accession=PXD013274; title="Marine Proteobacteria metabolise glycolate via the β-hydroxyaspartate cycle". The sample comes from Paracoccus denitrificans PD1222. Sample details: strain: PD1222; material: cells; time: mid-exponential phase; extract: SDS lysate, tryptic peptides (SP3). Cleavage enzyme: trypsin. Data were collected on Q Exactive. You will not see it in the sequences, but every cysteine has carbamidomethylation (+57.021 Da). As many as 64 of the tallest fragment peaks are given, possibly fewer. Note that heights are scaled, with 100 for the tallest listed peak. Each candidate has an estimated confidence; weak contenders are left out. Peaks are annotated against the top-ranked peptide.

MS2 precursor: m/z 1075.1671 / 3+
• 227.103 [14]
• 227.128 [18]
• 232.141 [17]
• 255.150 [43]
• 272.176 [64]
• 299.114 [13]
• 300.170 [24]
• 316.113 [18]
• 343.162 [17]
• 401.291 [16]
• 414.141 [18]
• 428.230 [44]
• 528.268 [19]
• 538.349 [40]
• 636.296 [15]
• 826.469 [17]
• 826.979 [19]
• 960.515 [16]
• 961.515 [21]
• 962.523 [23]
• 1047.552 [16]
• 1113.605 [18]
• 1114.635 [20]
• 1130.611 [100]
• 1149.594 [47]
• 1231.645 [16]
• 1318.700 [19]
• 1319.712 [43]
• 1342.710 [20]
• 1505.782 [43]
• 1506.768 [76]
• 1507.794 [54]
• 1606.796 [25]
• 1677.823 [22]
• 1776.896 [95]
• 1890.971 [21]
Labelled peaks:
mz,ion
401.291,y3 +ILR
538.349,y4 +H
962.523,y7 +NYF
1130.611,y9 +PA
1231.645,y10 +T
1606.796,y13 +NCT
1677.823,y14 +A
1776.896,y15 +V
300.170,b2 +WL
428.230,b3 +Q
1113.605,y9-NH3
272.176,a2
316.113,int. AED
Candidates, best first:
1) WLQMCAEDNWIVANCTTPANYFHILR | 90%
Modifications: only the fixed ones; Molecular formula: C144H211N39O40S3; Backbone bonds with an ion: 10 of 25; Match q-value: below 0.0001; Protein: 2-oxoglutarate dehydrogenase E1 component (Pden_0555, A1AZH3); Protein's organism: Paracoccus denitrificans